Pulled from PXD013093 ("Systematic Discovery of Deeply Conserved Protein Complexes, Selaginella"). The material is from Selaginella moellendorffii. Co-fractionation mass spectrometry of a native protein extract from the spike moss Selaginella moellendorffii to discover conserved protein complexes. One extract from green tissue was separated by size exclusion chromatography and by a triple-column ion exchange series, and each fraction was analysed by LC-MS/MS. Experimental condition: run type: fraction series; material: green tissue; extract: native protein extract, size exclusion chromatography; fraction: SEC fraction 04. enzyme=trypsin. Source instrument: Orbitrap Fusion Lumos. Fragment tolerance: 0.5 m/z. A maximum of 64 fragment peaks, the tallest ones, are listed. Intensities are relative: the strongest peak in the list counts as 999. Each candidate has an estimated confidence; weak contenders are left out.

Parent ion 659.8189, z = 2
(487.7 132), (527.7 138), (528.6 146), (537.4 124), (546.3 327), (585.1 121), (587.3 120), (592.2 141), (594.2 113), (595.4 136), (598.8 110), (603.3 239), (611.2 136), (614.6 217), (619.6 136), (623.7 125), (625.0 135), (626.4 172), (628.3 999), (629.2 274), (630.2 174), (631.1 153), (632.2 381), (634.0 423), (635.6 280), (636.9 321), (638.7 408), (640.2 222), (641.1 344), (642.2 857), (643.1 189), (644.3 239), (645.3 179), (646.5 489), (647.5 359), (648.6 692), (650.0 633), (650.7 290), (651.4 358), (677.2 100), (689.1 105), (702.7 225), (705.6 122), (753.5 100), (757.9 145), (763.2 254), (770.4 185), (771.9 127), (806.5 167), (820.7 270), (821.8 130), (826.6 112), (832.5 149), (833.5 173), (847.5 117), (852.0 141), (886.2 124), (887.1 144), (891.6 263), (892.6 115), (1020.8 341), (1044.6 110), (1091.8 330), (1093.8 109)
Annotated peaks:
- 487.7: y4
- 705.6: y6 +M[Oxidation]A
- 820.7: y7 +D
- 891.6: y8 +A
- 1020.8: y9 +E
- 1091.8: y10 +A
- 546.3: y10²⁺
- 614.6: b6
- 832.5: b8 +M[Oxidation]A
- 1044.6: b10 +PD
- 821.8: y7 iso1
- 892.6: y8 iso1
Proposed sequence: NLAEADM[Oxidation]APDKK
Assignment confidence: 0.99
Modifications: oxidation on M7
Calculated monoisotopic mass: 1317.6235 Da
Precursor error: -0.2 ppm
Order not fixed by the main ion series: N1-L2, M7-A8, P9-D10